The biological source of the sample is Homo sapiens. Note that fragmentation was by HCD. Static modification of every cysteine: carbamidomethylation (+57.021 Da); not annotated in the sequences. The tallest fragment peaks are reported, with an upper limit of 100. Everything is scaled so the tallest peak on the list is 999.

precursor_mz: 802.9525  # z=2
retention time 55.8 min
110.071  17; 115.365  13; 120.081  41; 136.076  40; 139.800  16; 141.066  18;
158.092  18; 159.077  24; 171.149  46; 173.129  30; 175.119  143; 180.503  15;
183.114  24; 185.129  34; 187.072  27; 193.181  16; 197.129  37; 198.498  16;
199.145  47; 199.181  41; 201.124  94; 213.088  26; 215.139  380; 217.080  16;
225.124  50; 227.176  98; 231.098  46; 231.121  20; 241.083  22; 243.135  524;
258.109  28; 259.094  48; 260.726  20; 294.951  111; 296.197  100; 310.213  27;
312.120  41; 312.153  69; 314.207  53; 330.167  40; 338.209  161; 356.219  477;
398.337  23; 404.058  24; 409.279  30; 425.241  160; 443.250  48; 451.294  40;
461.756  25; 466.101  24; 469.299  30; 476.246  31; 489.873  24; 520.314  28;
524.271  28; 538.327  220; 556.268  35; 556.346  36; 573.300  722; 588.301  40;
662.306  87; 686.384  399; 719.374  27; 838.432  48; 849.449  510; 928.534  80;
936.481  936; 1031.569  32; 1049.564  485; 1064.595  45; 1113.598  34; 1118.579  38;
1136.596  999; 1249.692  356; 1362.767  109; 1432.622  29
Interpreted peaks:
mz,ion
175.12,y1 +R
476.25,y4 +TAE
573.30,y5 +P
686.38,y6 +L
849.45,y7 +Y
936.48,y8 +S
1049.56,y9 +L
1136.60,y10 +S
1249.69,y11 +L
1362.77,y12 +L
243.14,b2 +EI
356.22,b3 +L
469.30,b4 +L
158.09,y1-NH3
556.27,y5-NH3
1118.58,y10-H2O
225.12,b2-H2O
338.21,b3-H2O
451.29,b4-H2O
538.33,b5-H2O
215.14,a2
173.13,LS-CO internal
183.11,LS-H2O internal
199.18,IL-CO internal
201.12,LS internal
227.18,IL internal
296.20,LLS-H2O internal
314.21,LLS internal
136.08,Imm-Y
Rank 1: EILLSLSYLPTAER [99%]
PTMs: none; Chemical formula: C73H121N17O23; Backbone bonds with an ion: 10 of 13; Source protein: Synaptotagmin-12 (SYT12, Q8IV01); Protein positions: 286-299; Order not fixed by the main ion series: E1-I2, T11-E13